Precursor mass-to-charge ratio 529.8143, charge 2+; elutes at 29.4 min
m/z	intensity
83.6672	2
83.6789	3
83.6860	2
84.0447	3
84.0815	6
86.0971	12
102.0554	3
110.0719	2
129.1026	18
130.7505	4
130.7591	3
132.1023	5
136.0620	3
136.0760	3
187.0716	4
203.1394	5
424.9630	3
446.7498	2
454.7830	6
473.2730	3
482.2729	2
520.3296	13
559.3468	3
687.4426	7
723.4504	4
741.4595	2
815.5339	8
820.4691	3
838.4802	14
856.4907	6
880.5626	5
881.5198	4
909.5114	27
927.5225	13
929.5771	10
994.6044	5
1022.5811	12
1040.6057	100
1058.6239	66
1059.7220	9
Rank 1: ENKKKIDAL
Match probability: 99%
Calculated monoisotopic mass: 1057.6132 Da
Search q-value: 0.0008
From protein: Microtubule-actin cross-linking factor 1, isoforms 1/2/3/4/5 (MACF1, Q9UPN3)
Residues: 3747-3755
Organism: Homo sapiens
Residues whose order the peaks leave open: K5-I6
Peaks accounted for:
- y1, 132.1023
- y2, 203.1394
- y5, 559.3468
- y6, 687.4426
- y7, 815.5339
- y8, 929.5771
- b6, 741.4595
- b7, 856.4907
- b8, 927.5225
- b4-H2O, 482.2729
- b6-H2O, 723.4504
- b7-H2O, 838.4802
- b8-H2O, 909.5114
- a1, 102.0554
- prec, 1058.6239
- imm(E-H2O), 84.0447
- imm(K-NH3), 84.0815
- imm(L/I), 86.0971

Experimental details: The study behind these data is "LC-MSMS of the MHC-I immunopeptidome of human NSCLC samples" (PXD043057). The sample originates from Homo sapiens. Experimental condition: material: lung tumor tissue; clinical group: non-small cell lung carcinoma; extract: MHC class I immunoprecipitation (W6/32), eluted peptides. Was there a digestion step? No, the peptides were measured without protease treatment. Acquisition was done on orbitrap.